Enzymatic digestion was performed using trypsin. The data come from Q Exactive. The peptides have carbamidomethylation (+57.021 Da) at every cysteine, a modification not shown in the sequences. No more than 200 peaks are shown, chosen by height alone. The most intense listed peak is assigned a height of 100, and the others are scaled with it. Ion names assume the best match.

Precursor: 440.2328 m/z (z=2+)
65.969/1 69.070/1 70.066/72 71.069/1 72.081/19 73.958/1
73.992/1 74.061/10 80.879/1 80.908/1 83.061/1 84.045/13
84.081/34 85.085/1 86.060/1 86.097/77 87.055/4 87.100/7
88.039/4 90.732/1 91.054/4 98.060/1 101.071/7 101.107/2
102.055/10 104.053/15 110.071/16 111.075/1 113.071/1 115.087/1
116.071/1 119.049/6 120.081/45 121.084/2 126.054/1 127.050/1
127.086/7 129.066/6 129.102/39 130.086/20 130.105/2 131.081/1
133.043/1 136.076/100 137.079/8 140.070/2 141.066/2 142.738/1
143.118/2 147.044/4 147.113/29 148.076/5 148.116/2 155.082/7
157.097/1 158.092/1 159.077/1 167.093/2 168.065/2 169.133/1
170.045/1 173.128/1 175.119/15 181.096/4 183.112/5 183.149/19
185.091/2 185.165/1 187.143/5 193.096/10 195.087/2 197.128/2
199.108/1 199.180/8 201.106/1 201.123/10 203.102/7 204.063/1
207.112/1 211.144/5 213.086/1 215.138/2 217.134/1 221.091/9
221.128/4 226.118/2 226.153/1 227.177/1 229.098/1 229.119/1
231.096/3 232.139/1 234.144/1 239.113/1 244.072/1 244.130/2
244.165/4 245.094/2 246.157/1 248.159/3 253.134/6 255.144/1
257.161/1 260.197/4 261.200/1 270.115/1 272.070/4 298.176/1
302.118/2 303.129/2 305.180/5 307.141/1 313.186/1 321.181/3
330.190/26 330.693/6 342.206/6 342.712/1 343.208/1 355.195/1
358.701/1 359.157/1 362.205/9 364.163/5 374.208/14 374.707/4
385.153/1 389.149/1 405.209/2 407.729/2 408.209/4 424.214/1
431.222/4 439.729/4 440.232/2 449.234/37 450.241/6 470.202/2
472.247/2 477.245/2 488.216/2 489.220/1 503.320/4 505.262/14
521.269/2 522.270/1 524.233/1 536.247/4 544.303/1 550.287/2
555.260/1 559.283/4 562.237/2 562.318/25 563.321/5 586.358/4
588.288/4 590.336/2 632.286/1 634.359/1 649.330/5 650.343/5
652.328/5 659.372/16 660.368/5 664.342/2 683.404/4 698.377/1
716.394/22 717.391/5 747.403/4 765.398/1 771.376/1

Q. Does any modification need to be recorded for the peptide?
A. No.

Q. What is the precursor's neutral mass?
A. 878.451 Da [(m/z − 1.00728) × 2].

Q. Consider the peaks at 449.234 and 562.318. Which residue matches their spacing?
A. The spacing comes out at 113.084. That corresponds to leucine or isoleucine (L/I), residue mass 113.084.

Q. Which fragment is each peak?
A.
147.113,y1
248.159,y2
305.180,y3
362.205,y4
449.234,y5
562.318,y6
659.372,y7
330.190,y7^2
716.394,y8
358.701,y8^2
221.091,b2
129.102,y1-H2O
130.086,y1-NH3
544.303,y6-H2O
321.181,y7-H2O^2
698.377,y8-H2O
193.096,a2
440.232,precursor^2
127.086,internal GP-CO
131.081,internal GT-CO
141.066,internal GT-H2O
155.082,internal GP
159.077,internal GT
173.128,internal LS-CO
183.112,internal LS-H2O
183.149,internal PL-CO
201.123,internal LS
211.144,internal PL
298.176,internal PLS
303.129,internal SGGT
355.195,internal GPLS
70.066,imm. P
74.061,imm. T
84.081,imm. K-NH3
86.097,imm. L/I
101.107,imm. K
136.076,imm. Y
71.069,imm. P 13C
85.085,imm. K-NH3 13C
87.100,imm. L/I 13C
130.105,y1-H2O 13C
137.079,imm. Y 13C
148.116,y1 13C
330.693,y7^2 13C
450.241,y5 13C
563.321,y6 13C
717.391,y8 13C

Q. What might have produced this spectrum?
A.
1. YGPLSGGTK (prob. 99%)

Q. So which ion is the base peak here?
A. The peak at m/z 136.076 is assigned to imm. Y, which represents the immonium ion of tyrosine.

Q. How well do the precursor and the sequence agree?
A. The m/z should be 440.2322 in theory, so the error is +1.4 ppm.

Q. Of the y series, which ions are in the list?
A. y1, y2, y3, y4, y5, y6, y7 and y8.

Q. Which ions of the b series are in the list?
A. b2.